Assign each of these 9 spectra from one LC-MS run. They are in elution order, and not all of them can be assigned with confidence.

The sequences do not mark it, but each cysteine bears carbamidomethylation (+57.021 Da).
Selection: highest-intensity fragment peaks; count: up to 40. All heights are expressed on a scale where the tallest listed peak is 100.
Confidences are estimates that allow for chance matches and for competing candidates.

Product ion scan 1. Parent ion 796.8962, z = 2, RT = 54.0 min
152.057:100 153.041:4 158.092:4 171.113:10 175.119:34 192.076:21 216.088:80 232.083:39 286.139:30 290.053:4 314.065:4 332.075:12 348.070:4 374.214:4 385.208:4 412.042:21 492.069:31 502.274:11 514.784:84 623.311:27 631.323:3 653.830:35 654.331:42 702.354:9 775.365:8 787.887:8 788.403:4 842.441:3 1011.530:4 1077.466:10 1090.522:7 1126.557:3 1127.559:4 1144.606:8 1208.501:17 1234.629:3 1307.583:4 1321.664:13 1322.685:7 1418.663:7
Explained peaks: 175.12 = y_1, 374.21 = y_3, 502.27 = y_4, 631.32 = y_5, 702.35 = y_6, 514.78 = y_9^2, 653.83 = y_11^2, 171.11 = b_2, 286.14 = b_3, 1090.52 = b_10, 158.09 = y_1-NH3, 1011.53 = y_9-NH3, 1126.56 = y_10-NH3, 787.89 = prec-NH3^2, 654.33 = y_11^2 iso1, 1127.56 = y_10-NH3 iso1
Candidate: AVDYDGLRAEQAQR at M+1 [99%]
Species: Ruegeria pomeroyi
Order taken from the database: A1-V2, Y4-D5, G6-R8, A12-Q13

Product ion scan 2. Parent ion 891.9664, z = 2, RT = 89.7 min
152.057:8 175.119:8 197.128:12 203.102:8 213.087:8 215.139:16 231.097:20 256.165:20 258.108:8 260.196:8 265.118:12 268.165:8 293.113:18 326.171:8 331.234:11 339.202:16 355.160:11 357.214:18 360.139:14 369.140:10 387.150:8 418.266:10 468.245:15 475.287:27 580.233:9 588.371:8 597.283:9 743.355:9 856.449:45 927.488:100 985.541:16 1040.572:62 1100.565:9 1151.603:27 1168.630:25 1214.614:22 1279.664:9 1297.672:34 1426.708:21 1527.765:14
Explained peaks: 260.20 = y_2, 331.23 = y_3, 418.27 = y_4, 475.29 = y_5, 588.37 = y_6, 1040.57 = y_11, 1168.63 = y_12, 1297.67 = y_13, 1426.71 = y_14, 1527.77 = y_15, 256.17 = b_3, 357.21 = b_4, 743.36 = b_7, 1151.60 = y_12-NH3, 1279.66 = y_13-H2O, 339.20 = b_4-H2O, 468.25 = b_5-H2O, 597.28 = b_6-H2O, 197.13 = int. LT-H2O, 203.10 = int. TE-CO, 213.09 = int. TE-H2O, 215.14 = int. LT, 231.10 = int. TE, 258.11 = int. EQ, 360.14 = int. TEE, 369.14 = int. EEQ-H2O, 387.15 = int. EEQ
Candidate: AALTEEQLAD[-18.0106]GNLGSALK [85%] or other [15%]
Species: Ruegeria pomeroyi
Order taken from the database: A1-L3, L8-N12, L17-K18

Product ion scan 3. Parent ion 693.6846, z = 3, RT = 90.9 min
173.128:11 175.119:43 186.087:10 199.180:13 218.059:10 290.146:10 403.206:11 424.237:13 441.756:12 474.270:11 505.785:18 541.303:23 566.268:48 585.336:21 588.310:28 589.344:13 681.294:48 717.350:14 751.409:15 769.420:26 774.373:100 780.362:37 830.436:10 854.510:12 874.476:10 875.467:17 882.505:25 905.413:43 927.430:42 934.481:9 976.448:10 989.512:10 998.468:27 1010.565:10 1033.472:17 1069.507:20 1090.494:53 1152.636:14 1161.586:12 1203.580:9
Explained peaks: 175.12 = y_1, 290.15 = y_2, 474.27 = y_4, 588.31 = y_5, 717.35 = y_6, 774.37 = y_7, 905.41 = y_8, 976.45 = y_9, 1033.47 = y_10, 1090.49 = y_11, 1203.58 = y_12, 875.47 = b_7, 186.09 = int. NA
Candidate: DNKKFEILGGAMGENALDR at M+1 [99%]
Species: Ruegeria pomeroyi
Order taken from the database: D1-I7, A16-L17

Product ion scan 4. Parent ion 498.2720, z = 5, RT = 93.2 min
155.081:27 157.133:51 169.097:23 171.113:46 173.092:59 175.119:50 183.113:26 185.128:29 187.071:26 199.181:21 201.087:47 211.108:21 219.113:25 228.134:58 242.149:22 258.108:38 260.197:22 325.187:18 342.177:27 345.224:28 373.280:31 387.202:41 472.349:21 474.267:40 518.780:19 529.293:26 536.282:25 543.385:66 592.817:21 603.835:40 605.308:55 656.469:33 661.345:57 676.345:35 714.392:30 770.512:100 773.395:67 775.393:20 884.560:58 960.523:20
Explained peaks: 175.12 = y_1, 474.27 = y_4, 592.82 = b_12^2
Candidate: AALDEAATRITAFEAQVAALLADR [35%] or other [65%]

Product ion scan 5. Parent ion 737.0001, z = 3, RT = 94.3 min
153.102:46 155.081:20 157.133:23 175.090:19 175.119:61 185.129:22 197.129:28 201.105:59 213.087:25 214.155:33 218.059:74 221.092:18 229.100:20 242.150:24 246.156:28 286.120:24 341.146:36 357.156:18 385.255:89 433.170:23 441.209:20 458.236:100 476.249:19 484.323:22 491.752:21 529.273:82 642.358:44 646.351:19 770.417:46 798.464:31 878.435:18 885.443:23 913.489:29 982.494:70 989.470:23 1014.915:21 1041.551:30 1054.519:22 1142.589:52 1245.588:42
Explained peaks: 175.12 = y_1, 458.24 = y_4, 529.27 = y_5, 642.36 = y_6, 770.42 = y_7, 885.44 = y_8, 982.49 = y_9, 491.75 = y_9^2, 185.13 = b_2, 242.15 = b_3, 441.21 = y_4-NH3, 157.13 = a_2, 214.16 = a_3, 341.15 = int. PDQ
Candidate: LAGCSMCLAM[+15.9949]NPDQLAPGER at M+2 [60%] or LAGCSM[+15.9949]CLAMNPDQLAPGER at M+2 [30%]
Same sequence; the site is what is uncertain.
Species: Ruegeria pomeroyi

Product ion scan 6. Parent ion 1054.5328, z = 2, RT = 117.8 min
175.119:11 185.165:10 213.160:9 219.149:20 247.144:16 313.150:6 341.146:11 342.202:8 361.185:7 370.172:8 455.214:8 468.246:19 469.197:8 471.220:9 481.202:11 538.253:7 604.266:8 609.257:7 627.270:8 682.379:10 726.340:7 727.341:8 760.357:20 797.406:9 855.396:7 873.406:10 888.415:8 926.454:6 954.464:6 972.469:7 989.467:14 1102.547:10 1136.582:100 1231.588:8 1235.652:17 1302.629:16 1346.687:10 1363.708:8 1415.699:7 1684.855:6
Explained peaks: 468.25 = y_4, 682.38 = y_6, 797.41 = y_7, 926.45 = y_8, 1136.58 = y_10, 1235.65 = y_11, 1363.71 = y_12, 247.14 = b_2, 873.41 = b_9, 972.47 = b_10, 1346.69 = y_12-NH3, 727.34 = b_8-H2O, 855.40 = b_9-H2O, 954.46 = b_10-H2O, 219.15 = a_2, 341.15 = int. SD[-18.0106]GV, 455.21 = int. PLED
Candidate: VFTGSD[-18.0106]GVQVPLEDTISSFK [25%] or VFT[-18.0106]GSDGVQVPLEDTISSFK [10%] or other [65%]
Same sequence; the site is what is uncertain.

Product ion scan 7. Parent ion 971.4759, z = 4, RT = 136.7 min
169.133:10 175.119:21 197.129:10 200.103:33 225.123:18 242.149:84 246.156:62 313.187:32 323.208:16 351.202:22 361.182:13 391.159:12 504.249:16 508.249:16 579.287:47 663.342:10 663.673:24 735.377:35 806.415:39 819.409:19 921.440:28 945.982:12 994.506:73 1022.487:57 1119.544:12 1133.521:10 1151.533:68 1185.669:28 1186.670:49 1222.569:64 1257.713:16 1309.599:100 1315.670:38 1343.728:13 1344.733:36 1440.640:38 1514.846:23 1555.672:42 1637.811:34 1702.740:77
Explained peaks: 175.12 = y_1, 246.16 = y_2, 361.18 = y_3, 806.42 = y_15^2, 1555.67 = b_14-H2O, 1022.49 = b_18-NH3^2
Candidate: YFQHSGGDAGFRSYLARFPNQNLAIAILNNDADAR [25%] or GSFSMDKNDVLDVQFPEGESGTLLPVYSTFVSYPR at M+1 [25%] or other [50%]
Another sequence also explains some of the peaks.

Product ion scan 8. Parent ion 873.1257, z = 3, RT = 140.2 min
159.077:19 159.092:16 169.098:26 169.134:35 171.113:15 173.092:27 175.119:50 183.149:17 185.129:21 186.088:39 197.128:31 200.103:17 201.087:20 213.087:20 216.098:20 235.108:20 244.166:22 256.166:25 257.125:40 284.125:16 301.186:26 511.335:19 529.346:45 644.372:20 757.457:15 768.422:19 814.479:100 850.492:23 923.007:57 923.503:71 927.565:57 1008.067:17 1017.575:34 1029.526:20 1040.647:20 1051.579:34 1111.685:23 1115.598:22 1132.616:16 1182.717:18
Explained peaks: -
Candidate: none found

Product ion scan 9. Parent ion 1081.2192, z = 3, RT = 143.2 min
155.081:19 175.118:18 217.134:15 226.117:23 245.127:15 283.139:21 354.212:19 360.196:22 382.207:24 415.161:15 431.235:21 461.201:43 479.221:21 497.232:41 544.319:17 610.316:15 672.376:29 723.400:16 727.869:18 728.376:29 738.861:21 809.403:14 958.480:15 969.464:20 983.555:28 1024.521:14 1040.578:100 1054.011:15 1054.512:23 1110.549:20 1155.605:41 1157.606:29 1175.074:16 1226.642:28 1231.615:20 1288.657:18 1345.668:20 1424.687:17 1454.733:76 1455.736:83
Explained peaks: 175.12 = y_1, 360.20 = y_3, 431.24 = y_4, 544.32 = y_5, 672.38 = y_6, 983.56 = y_9, 1040.58 = y_10, 1155.61 = y_11, 1226.64 = y_12, 1454.73 = y_14, 727.87 = y_14^2, 1175.07 = y_22^2, 1231.62 = y_23^2, 1345.67 = y_25^2, 1024.52 = y_30^3, 1157.61 = b_12, 155.08 = int. PG, 217.13 = int. PF-CO, 226.12 = int. PGA, 245.13 = int. PF, 283.14 = int. PGAG, 382.21 = int. PGAGV, 415.16 = int. DPMA, 461.20 = int. PFTD, 497.23 = int. PGAGVD, 728.38 = y_14^2 iso1, 1455.74 = y_14 iso1
Candidate: GLPGAGVDIIELGLPFTDPMADGPTIQLAGQR with a sodium ion in place of a proton (+21.982 Da); the site is not settled [40%] or other [60%]

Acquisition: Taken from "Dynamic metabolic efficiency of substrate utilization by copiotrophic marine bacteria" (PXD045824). Organisms in this study: Alteromonas macleodii and Ruegeria pomeroyi DSS-3. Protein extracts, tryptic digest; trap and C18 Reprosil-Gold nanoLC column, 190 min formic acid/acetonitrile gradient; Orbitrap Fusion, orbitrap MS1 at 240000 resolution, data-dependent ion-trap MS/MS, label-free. Sample conditions: strain: DSS-3; material: cells; medium: glucose + acetate. Digestion of the proteins employed trypsin. Instrument used: Orbitrap Fusion.